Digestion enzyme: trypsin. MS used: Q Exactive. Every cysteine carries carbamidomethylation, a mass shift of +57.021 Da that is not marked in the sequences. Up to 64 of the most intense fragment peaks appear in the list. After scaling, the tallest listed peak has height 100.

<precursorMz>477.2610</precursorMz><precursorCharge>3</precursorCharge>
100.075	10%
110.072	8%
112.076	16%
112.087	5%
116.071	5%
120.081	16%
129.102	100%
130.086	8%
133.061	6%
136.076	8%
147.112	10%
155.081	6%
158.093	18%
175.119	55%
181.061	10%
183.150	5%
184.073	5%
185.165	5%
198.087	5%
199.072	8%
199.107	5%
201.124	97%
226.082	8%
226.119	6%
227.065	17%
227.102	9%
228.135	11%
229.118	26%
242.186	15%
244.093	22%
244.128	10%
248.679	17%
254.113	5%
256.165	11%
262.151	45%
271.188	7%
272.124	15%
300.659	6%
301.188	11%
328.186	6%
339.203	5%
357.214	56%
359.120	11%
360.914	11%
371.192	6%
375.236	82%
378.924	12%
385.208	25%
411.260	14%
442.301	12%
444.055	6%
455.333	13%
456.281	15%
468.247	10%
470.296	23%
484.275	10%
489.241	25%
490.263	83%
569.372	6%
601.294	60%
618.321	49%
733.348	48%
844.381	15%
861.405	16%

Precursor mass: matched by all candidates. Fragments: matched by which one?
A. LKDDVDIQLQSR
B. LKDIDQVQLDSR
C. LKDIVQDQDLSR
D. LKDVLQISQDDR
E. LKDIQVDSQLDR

C, namely LKDIVQDQDLSR. Matched fragment ions of the b and y series: 4 for A, 7 for B, 11 for C, 7 for D and 6 for E.

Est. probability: 0.99
Peak annotations:
ion	m/z
y1	175.12
y2	262.15
y3	375.24
y4	490.26
y5	618.32
y6	733.35
y7	861.41
b2	242.19
b3	357.21
b4	470.30
b5	569.37
y1-NH3	158.09
y5-NH3	601.29
y5-H2O(2+)	300.66
y7-NH3	844.38
b3-H2O	339.20
a4	442.30
int. LS	201.12
int. VQ	228.14
int. DI	229.12
int. QD	244.09
int. KD	244.13
int. DIV	328.19
int. DQD	359.12
int. KDIV	456.28
Imm-R-NH3	112.09